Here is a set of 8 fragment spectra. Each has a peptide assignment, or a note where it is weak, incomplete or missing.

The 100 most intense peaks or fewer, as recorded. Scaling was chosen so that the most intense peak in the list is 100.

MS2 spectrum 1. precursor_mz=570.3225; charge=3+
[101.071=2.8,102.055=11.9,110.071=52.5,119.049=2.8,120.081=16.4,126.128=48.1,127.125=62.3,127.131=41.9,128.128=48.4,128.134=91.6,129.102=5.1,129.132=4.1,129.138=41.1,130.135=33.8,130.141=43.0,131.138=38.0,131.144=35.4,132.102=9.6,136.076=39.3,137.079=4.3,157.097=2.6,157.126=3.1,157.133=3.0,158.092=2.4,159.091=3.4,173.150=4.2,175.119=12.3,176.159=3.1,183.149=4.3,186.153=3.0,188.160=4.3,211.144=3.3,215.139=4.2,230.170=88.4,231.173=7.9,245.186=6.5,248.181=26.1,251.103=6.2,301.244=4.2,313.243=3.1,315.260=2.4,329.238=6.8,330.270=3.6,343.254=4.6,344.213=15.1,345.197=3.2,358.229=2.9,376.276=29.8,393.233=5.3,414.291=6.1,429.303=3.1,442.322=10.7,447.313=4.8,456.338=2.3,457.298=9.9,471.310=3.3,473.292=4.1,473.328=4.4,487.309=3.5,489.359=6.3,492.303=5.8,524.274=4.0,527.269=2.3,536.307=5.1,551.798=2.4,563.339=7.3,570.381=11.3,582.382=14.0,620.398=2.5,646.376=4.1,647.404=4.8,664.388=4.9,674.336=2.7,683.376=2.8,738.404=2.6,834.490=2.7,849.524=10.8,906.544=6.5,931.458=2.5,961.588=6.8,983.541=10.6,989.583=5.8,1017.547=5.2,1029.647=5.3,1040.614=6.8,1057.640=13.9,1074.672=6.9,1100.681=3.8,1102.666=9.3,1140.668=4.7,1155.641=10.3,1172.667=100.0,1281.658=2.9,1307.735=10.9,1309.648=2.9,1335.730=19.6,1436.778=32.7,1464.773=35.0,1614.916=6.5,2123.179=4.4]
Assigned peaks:
132.10  y1 +L
245.19  y2 +L
683.38  y9++
344.21  b1 +[TMT6plex]-N
457.30  b2 +L
1057.64  b5 +NEK[TMT6plex]
1172.67  b6 +D
1335.73  b7 +Y
1464.77  b8 +E
1040.61  b5-NH3
1155.64  b6-NH3
429.30  a2
1029.65  a5
1307.74  a7
1436.78  a8
102.06  immonium E
136.08  immonium Y
230.17  cleaved tag
126.13  tag reporter
127.13  tag reporter
127.13  tag reporter
128.13  tag reporter
128.13  tag reporter
129.13  tag reporter
129.14  tag reporter
130.14  tag reporter
130.14  tag reporter
131.14  tag reporter
131.14  tag reporter
137.08  immonium Y iso1
231.17  cleaved tag iso1
Matches:
1) [TMT6plex]-NLNEK[TMT6plex]DYELL - 98%
Mass error: +0.5 ppm
From protein: Serotransferrin (TF, P02787)

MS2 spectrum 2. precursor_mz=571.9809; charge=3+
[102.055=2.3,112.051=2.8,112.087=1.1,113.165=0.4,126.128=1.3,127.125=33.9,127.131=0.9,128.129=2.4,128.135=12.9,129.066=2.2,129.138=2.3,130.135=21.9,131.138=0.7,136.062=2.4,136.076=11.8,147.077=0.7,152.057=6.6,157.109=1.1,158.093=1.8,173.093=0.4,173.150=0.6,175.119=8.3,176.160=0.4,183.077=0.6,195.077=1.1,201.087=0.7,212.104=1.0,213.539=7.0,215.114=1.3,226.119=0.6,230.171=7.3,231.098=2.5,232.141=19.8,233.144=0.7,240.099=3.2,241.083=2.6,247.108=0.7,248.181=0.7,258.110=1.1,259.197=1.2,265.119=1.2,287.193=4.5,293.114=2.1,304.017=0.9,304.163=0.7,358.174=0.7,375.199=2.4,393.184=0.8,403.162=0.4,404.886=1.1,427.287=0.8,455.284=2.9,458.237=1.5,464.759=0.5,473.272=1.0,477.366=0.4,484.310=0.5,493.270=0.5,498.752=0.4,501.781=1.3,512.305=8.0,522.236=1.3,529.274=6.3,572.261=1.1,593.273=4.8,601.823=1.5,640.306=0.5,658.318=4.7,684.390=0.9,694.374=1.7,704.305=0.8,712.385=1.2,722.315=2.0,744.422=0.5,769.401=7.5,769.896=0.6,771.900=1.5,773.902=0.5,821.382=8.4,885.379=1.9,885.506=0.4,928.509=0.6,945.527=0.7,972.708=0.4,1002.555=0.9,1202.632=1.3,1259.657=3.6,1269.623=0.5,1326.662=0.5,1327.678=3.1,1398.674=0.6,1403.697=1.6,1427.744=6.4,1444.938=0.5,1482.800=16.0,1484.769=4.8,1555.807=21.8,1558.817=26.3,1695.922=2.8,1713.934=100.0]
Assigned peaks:
175.12  y1 +R
232.14  y2 +G
945.53  y7
473.27  y7++
1002.56  y8 +G
501.78  y8++
1202.63  y10 +P[Oxidation]S
601.82  y10++
1259.66  y11 +G
1427.74  y13 +PA
287.19  b1 +[TMT6plex]-G
455.28  b3 +PA
512.31  b4 +G
712.39  b6 +P[Oxidation]S
769.40  b7 +G
684.39  b11++
1482.80  b12 +D
157.11  y1-H2O
158.09  y1-NH3
215.11  y2-NH3
744.42  y5-NH3
928.51  y7-NH3
464.76  y7-NH3++
493.27  y8-NH3++
694.37  b6-H2O
259.20  a1
427.29  a3
484.31  a4
1713.93  p
226.12  int. PAG
240.10  int. GP[Oxidation]S-H2O
258.11  int. GP[Oxidation]S
112.09  immonium R-NH3
230.17  cleaved tag
126.13  tag reporter
127.13  tag reporter
127.13  tag reporter
128.13  tag reporter
128.14  tag reporter
129.14  tag reporter
130.14  tag reporter
131.14  tag reporter
233.14  y2 iso1
Matches:
1) [TMT6plex]-GPAGP[Oxidation]SGP[Oxidation]AGK[TMT6plex]DGR - 75%

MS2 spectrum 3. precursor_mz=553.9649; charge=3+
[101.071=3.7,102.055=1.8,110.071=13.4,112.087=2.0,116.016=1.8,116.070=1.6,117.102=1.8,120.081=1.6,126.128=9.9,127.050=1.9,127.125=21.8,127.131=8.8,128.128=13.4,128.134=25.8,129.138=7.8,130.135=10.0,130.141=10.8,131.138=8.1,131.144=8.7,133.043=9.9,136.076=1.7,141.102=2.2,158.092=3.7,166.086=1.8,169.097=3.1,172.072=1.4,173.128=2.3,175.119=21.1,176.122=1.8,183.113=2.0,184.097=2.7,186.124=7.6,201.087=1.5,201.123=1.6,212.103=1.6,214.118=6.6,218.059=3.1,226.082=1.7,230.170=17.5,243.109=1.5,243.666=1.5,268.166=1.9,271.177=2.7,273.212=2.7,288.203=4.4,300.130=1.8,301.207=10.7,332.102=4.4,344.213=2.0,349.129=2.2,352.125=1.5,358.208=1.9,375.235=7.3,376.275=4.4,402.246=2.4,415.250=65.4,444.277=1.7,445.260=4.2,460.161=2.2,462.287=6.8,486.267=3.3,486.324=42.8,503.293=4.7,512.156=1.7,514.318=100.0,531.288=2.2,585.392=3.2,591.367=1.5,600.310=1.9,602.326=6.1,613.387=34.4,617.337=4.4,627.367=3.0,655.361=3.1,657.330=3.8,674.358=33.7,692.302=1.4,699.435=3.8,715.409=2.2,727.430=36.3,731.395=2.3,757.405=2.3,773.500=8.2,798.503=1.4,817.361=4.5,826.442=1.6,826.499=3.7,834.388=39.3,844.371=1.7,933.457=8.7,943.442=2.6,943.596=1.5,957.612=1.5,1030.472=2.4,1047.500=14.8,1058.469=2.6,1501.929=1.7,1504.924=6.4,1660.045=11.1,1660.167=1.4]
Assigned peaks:
175.12  y1 +R
288.20  y2 +I
375.24  y3 +S
503.29  y4 +Q
617.34  y5 +N
674.36  y6 +G
834.39  y7 +C[Carbamidomethyl]
933.46  y8 +V
1047.50  y9 +N
301.21  b1 +[TMT6plex]-A
415.25  b2 +N
514.32  b3 +V
613.39  b4 +V
727.43  b5 +N
826.50  b6 +V
158.09  y1-NH3
271.18  y2-NH3
358.21  y3-NH3
486.27  y4-NH3
600.31  y5-NH3
657.33  y6-NH3
817.36  y7-NH3
1030.47  y9-NH3
273.21  a1
486.32  a3
585.39  a4
699.44  a5
798.50  a6
172.07  int. GN
173.13  int. SI-CO
183.11  int. SI-H2O
186.12  int. NV-CO
201.12  int. SI
214.12  int. NV
218.06  int. C[Carbamidomethyl]G
243.11  int. NQ
300.13  int. GNQ
332.10  int. C[Carbamidomethyl]GN
460.16  int. C[Carbamidomethyl]GNQ
101.07  immonium Q
112.09  immonium R-NH3
133.04  immonium C(cam)
230.17  cleaved tag
126.13  tag reporter
127.13  tag reporter
127.13  tag reporter
128.13  tag reporter
128.13  tag reporter
129.14  tag reporter
130.14  tag reporter
130.14  tag reporter
131.14  tag reporter
131.14  tag reporter
176.12  y1 iso1
Matches:
1) [TMT6plex]-ANVVNVC[Carbamidomethyl]GNQSIR - 99%
Mass error: +0.2 ppm
From protein: Eosinophil cationic protein (RNASE3, P12724)

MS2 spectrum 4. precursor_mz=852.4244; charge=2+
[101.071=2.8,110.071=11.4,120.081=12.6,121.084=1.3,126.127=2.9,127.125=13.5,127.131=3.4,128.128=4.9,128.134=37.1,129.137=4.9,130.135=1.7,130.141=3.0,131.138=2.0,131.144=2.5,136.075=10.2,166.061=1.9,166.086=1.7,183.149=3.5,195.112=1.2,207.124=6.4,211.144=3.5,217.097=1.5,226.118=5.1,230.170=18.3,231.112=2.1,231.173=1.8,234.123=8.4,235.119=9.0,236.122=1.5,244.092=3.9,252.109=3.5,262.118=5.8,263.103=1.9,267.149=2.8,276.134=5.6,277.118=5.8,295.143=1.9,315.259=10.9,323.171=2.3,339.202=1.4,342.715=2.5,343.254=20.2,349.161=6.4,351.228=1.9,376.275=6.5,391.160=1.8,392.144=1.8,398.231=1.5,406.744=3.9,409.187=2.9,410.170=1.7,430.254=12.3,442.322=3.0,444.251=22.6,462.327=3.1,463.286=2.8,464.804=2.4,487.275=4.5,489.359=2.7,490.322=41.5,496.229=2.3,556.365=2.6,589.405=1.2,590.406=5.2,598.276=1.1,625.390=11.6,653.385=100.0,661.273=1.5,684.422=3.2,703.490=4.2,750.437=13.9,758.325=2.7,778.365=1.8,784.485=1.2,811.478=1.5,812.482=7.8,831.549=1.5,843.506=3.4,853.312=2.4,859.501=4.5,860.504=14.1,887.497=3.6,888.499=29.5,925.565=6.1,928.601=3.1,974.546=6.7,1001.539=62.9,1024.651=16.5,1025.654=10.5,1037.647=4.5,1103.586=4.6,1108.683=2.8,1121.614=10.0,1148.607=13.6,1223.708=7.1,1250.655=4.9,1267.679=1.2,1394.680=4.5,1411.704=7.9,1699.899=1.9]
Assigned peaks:
166.09  y1 +F
343.25  b1 +[TMT6plex]-I
490.32  b2 +F
653.39  b3 +Y
750.44  b4 +P
887.50  b5 +H
444.25  b5++
1001.54  b6 +N
1148.61  b7 +F
276.13  y2-H2O
277.12  y2-NH3
391.16  y3-H2O
392.14  y3-NH3
315.26  a1
462.33  a2
625.39  a3
859.50  a5
207.12  int. PH-CO
234.12  int. NF-CO
235.12  int. PH
244.09  int. DQ
252.11  int. HN
262.12  int. NF
263.10  int. FD
267.15  int. FF-CO
295.14  int. FF
349.16  int. PHN
409.19  int. NFF
410.17  int. FFD
496.23  int. PHNF
758.33  int. PHNFFD
101.07  immonium Q
110.07  immonium H
120.08  immonium F
136.08  immonium Y
230.17  cleaved tag
126.13  tag reporter
127.13  tag reporter
127.13  tag reporter
128.13  tag reporter
128.13  tag reporter
129.14  tag reporter
130.14  tag reporter
130.14  tag reporter
131.14  tag reporter
131.14  tag reporter
121.08  immonium F iso1
231.17  cleaved tag iso1
236.12  int. PH iso1
Matches:
1) [TMT6plex]-IFYPHNFFDQF - 99%
Mass error: -0.2 ppm
From protein: Gastric triacylglycerol lipase (LIPF, P07098)

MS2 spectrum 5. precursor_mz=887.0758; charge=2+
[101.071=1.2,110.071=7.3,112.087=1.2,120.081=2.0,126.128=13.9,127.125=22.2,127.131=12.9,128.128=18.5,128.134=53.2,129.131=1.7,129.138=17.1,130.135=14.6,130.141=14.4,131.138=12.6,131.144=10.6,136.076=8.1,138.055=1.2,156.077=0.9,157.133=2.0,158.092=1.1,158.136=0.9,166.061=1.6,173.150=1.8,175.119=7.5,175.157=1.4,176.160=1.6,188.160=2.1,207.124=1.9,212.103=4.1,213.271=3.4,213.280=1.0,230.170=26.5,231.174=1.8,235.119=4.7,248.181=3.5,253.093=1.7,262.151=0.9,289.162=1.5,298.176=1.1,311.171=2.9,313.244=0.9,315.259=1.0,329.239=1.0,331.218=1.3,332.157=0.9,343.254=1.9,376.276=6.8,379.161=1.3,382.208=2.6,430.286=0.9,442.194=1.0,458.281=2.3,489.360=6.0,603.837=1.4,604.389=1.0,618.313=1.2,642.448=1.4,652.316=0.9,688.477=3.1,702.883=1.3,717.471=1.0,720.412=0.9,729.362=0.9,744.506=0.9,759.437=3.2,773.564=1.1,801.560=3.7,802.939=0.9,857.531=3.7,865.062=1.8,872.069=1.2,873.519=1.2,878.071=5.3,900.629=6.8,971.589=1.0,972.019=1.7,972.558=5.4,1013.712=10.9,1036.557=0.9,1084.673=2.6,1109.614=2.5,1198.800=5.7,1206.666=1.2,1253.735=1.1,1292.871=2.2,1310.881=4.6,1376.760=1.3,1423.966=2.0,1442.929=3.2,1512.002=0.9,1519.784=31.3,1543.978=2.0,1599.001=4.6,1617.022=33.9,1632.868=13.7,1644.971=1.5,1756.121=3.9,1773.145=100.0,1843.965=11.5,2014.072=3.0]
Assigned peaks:
175.12  y1 +R
262.15  y2 +S
759.44  y7
971.59  y9 +VL
1084.67  y10 +L
331.22  b1 +[TMT6plex]-T
688.48  b2 +K[TMT6plex]
801.56  b3 +L
900.63  b4 +V
1013.71  b5 +L
1310.88  b8 +PSL
1423.97  b9 +I
158.09  y1-NH3
332.16  y3-NH3
1292.87  b8-H2O
773.56  a3
112.09  immonium R-NH3
230.17  cleaved tag
126.13  tag reporter
127.13  tag reporter
127.13  tag reporter
128.13  tag reporter
128.13  tag reporter
129.13  tag reporter
129.14  tag reporter
130.14  tag reporter
130.14  tag reporter
131.14  tag reporter
131.14  tag reporter
231.17  cleaved tag iso1
Matches:
1) [TMT6plex]-TK[TMT6plex]LVLPSLISSR with an M+1 precursor - 90%
From protein: Methanethiol oxidase (SELENBP1, Q13228)

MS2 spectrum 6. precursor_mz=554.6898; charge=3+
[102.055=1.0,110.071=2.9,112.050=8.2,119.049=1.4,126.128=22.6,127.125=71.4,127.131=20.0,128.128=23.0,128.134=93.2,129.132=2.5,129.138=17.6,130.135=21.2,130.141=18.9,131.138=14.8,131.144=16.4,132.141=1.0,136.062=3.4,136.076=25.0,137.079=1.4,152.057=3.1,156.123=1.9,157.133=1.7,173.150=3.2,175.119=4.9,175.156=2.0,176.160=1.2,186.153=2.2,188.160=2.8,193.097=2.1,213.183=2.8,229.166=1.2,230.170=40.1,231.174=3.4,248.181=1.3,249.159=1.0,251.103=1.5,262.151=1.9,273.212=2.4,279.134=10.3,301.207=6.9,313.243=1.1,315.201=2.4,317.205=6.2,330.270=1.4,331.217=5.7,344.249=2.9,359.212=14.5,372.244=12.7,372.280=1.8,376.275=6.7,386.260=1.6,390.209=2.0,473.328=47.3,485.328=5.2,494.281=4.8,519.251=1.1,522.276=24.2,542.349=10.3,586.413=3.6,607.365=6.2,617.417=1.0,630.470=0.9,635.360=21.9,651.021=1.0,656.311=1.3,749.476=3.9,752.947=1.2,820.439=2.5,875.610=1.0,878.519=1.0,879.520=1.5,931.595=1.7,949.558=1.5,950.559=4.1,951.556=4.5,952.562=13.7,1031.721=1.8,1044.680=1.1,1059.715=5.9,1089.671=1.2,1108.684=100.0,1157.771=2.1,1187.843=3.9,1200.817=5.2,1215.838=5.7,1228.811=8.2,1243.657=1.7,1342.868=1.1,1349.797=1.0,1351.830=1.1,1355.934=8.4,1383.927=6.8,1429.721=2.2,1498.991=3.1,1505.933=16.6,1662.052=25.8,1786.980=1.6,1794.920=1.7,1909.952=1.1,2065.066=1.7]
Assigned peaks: none
Matches: no confident match

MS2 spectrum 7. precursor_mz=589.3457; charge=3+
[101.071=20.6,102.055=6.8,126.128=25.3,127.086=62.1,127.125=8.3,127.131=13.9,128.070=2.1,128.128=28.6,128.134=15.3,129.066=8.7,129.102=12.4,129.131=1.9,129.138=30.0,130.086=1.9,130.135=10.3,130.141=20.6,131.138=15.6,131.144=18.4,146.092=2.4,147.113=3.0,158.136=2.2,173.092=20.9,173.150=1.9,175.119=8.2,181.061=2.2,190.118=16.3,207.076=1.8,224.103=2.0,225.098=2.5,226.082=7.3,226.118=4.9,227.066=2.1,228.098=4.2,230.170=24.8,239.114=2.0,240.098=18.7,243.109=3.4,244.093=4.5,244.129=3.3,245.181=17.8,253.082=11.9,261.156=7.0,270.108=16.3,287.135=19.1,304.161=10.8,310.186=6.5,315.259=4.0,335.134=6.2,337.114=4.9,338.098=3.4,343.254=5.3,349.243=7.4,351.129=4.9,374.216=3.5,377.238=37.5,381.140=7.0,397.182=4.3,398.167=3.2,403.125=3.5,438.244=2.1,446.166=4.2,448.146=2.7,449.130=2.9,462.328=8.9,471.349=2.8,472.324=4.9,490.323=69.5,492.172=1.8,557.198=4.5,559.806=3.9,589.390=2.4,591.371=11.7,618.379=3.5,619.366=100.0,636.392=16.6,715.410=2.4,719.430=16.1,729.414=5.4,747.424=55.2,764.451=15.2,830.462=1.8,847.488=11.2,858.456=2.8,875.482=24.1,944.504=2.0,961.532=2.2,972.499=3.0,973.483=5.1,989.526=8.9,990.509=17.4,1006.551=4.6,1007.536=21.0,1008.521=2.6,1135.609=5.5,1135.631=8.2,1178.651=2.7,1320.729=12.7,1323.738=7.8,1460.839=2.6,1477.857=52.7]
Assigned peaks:
490.32  y2 +NK[TMT6plex]
310.19  y3++ +E
747.42  y4 +Q
374.22  y4++
875.48  y5 +Q
438.24  y5++
619.37  b3 +[TMT6plex]-EFL
729.41  y4-H2O
858.46  y5-NH3
591.37  a3
101.07  immonium Q
102.06  immonium E
230.17  cleaved tag
126.13  tag reporter
127.13  tag reporter
127.13  tag reporter
128.13  tag reporter
128.13  tag reporter
129.13  tag reporter
129.14  tag reporter
130.14  tag reporter
130.14  tag reporter
131.14  tag reporter
131.14  tag reporter
Matches:
1) [TMT6plex]-EFLRLQQENK[TMT6plex] with an M+3 precursor - 65%

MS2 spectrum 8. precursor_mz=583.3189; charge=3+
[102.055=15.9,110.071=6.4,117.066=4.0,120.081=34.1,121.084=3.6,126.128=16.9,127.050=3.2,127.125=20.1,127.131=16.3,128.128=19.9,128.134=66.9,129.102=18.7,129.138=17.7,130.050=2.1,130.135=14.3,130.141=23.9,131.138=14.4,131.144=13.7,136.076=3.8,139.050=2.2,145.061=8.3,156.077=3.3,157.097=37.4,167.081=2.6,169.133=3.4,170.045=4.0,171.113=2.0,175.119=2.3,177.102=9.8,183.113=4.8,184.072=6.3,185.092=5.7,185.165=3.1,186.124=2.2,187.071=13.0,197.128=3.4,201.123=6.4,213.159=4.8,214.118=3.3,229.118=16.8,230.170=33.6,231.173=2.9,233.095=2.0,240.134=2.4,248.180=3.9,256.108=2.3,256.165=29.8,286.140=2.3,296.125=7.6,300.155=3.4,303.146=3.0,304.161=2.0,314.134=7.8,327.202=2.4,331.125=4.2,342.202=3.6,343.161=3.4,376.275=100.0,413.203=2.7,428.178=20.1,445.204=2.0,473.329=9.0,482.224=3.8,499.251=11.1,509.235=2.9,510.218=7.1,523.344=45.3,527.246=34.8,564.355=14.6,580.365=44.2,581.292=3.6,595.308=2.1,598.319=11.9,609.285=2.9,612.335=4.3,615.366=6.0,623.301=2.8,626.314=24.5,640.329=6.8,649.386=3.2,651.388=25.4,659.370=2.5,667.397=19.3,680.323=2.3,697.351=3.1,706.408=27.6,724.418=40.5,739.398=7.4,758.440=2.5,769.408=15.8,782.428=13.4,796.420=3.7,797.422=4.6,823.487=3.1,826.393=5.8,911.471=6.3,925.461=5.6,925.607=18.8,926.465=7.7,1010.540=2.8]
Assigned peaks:
376.28  y1 +K[TMT6plex]
523.34  y2 +F
580.37  y3 +G
667.40  y4 +S
724.42  y5 +G
823.49  y6 +V
197.13  b2 +VP
413.20  b4 +SE
527.25  b5 +N
626.31  b6 +V
739.40  b7 +L
796.42  b8 +G
925.46  b9 +E
649.39  y4-H2O
706.41  y5-H2O
659.37  y11-H2O++
509.24  b5-H2O
510.22  b5-NH3
609.29  b6-NH3
169.13  a2
256.17  a3
499.25  a5
598.32  a6
117.07  int. GS-CO
127.05  int. GS-H2O
129.10  int. VG-CO
145.06  int. GS
157.10  int. VG
167.08  int. PS-H2O
171.11  int. LG
185.09  int. PS
185.17  int. VL-CO
186.12  int. NV-CO
187.07  int. GE
201.12  int. EV-CO
213.16  int. VL
214.12  int. NV
229.12  int. EV
286.14  int. GEV
296.13  int. PSE-H2O
300.16  int. LGE
314.13  int. PSE
327.20  int. NVL
331.13  int. SEN
343.16  int. ENV
428.18  int. PSEN
640.33  int. PSENVL
102.06  immonium E
120.08  immonium F
230.17  cleaved tag
126.13  tag reporter
127.13  tag reporter
127.13  tag reporter
128.13  tag reporter
128.13  tag reporter
129.14  tag reporter
130.14  tag reporter
130.14  tag reporter
131.14  tag reporter
131.14  tag reporter
121.08  immonium F iso1
231.17  cleaved tag iso1
Matches:
1) VPSENVLGEVGSGFK[TMT6plex] - 99%
Mass error: -0.4 ppm
From protein: Very long-chain specific acyl-CoA dehydrogenase, mitochondrial (ACADVL, P49748)

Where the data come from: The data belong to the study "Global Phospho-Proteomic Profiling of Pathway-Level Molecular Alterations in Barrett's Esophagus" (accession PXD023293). Sample organism: Homo sapiens. The protease used was trypsin. Analysis was carried out on Q Exactive HF-X. Fragment m/z values are singly charged equivalents where a charge could be assigned, and as recorded otherwise.